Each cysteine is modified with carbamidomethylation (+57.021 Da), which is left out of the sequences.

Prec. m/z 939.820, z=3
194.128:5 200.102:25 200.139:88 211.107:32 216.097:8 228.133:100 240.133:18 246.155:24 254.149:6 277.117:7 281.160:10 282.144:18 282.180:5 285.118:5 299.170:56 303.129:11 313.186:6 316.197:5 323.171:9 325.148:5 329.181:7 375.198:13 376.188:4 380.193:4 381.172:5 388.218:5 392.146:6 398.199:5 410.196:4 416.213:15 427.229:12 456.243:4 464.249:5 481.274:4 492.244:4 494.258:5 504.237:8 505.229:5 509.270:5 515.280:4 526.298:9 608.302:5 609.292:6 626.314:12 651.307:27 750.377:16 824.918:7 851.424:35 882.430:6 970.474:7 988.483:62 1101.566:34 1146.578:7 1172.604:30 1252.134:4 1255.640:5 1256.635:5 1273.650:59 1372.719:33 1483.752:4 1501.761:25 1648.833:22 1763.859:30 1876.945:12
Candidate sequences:
#1 NLAQVSTNLLDFEVTALHTVFEEAR (prob. 99%)
Mods: none; Molecular formula: C125H197N33O41; Monoisotopic mass: 2816.4345 Da; Matched intensity: 88%; Cleavages seen: 19 of 24; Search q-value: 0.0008; Neutral mass: 2816.438 Da
Matched peaks: 246.155 y2 | 375.198 y3 | 504.237 y4 | 651.307 y5 | 750.377 y6 | 851.424 y7 | 988.483 y8 | 1101.566 y9 | 1172.604 y10 | 1273.650 y11 | 1372.719 y12 | 1501.761 y13 | 1648.833 y14 | 824.918 y14++ | 1763.859 y15 | 882.430 y15++ | 1876.945 y16 | 1146.578 y20++ | 228.133 b2 | 299.170 b3 | 427.229 b4 | 526.298 b5 | 970.474 y8-H2O | 1255.640 y11-H2O | 1256.635 y11-NH3 | 1483.752 y13-H2O | 211.107 b2-NH3 | 281.160 b3-H2O | 282.144 b3-NH3 | 509.270 b5-NH3 | 200.139 a2 | 200.102 AQ internal | 216.097 TN internal | 277.117 FE internal | 285.118 STN-H2O internal | 303.129 STN internal | 313.186 LAQ internal | 329.181 TNL internal | 376.188 LDF internal | 392.146 DFE internal | 416.213 QVST internal | 456.243 NLLD internal | 505.229 LDFE internal

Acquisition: Enzymatic digestion was performed using trypsin. Fragmentation by HCD.